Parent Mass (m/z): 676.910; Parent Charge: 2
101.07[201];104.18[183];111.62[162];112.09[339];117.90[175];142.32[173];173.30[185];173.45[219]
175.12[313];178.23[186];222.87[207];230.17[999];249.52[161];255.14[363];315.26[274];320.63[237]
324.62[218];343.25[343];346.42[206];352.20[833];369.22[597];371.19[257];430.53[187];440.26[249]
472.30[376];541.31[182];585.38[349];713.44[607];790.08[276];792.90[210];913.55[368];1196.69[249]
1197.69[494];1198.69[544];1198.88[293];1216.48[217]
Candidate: [TMT6plex]-LELQVTAPPR - 99%
Calculated mass: 1351.8026 Da
Share of listed intensity explained: 58%
Bonds covered: 8 of 9
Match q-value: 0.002
Taxon: Oryctolagus cuniculus
Precursor neutral mass: 1351.805 Da
Stretches of unproven order: none
Annotation:
101.07[201] <Imm-Q>;104.18[183] <n/a>;111.62[162] <n/a>;112.09[339] <Imm-R-NH3>;117.90[175] <n/a>;142.32[173] <n/a>;173.30[185] <n/a>;173.45[219] <n/a>
175.12[313] <y1>;178.23[186] <n/a>;222.87[207] <n/a>;230.17[999] <tag ion>;249.52[161] <n/a>;255.14[363] <y2-NH3>;315.26[274] <a1>;320.63[237] <n/a>
324.62[218] <n/a>;343.25[343] <b1>;346.42[206] <n/a>;352.20[833] <y3-NH3>;369.22[597] <y3>;371.19[257] <internal ELQ>;430.53[187] <n/a>;440.26[249] <y4>
472.30[376] <b2>;541.31[182] <y5>;585.38[349] <b3>;713.44[607] <b4>;790.08[276] <n/a>;792.90[210] <n/a>;913.55[368] <b6>;1196.69[249] <n/a>
1197.69[494] <n/a>;1198.69[544] <n/a>;1198.88[293] <n/a>;1216.48[217] <n/a>

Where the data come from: Organism of origin: Oryctolagus cuniculus. Experimental condition: strain: New Zealand White; material: left ventricular myocardium; tmt channels: daunorubicin-treated and saline control, 3 animals each. The protein sample was treated with trypsin for digestion. Recorded with HCD fragmentation (instrument: Q Exactive).